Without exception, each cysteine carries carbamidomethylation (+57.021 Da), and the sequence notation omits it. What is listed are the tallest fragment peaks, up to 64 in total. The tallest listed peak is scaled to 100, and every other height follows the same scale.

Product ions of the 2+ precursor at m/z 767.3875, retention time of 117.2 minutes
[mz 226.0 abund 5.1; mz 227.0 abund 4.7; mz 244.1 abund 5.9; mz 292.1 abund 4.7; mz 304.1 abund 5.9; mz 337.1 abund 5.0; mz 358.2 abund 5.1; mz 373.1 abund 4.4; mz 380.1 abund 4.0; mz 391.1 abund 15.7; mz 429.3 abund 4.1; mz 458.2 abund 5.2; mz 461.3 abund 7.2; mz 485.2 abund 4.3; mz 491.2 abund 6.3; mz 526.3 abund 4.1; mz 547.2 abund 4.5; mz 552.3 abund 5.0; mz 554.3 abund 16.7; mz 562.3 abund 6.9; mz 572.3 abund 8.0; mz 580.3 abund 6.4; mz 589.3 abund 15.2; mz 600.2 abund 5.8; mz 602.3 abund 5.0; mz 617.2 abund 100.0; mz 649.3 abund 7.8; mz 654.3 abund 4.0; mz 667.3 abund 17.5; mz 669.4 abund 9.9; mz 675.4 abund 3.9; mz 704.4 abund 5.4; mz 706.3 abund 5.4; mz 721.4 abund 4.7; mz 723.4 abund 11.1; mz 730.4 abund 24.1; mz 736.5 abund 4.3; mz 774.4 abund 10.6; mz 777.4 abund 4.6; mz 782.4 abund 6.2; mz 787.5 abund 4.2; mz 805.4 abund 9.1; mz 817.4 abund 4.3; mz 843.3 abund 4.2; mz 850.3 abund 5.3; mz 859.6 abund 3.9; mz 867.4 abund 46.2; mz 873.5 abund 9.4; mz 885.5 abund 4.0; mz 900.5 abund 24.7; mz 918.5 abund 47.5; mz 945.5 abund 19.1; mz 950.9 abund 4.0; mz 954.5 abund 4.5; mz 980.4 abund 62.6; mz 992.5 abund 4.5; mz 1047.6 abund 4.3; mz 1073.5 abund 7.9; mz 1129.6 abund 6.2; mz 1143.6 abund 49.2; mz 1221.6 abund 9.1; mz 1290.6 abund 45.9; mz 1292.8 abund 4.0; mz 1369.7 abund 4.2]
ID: DKFYIDYQNLSK - 99%
Modifications: none
Formula: C71H104N16O22
Precursor mass error: +6.1 ppm
Matched intensity: 44%
Cleavages seen: 7 of 11
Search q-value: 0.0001
Peak labels:
* 461.3 = y4
* 589.3 = y5
* 867.4 = y7
* 980.4 = y8
* 1143.6 = y9
* 1290.6 = y10
* 244.1 = b2
* 391.1 = b3
* 554.3 = b4
* 667.3 = b5
* 782.4 = b6
* 945.5 = b7
* 1073.5 = b8
* 850.3 = y7-NH3
* 373.1 = b3-H2O
* 649.3 = b5-H2O
* 1369.7 = b11-H2O
* 526.3 = a4

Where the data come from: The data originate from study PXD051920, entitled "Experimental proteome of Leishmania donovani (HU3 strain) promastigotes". The specimen is from Leishmania donovani. The sample: strain: HU3; material: promastigote cells; time: mid-logarithmic growth phase; medium: RPMI with 10% fetal bovine serum and hemin. Protein cleavage by trypsin. Data were collected on LTQ Orbitrap Velos. The fragment scans are low resolution (about ±0.5 m/z).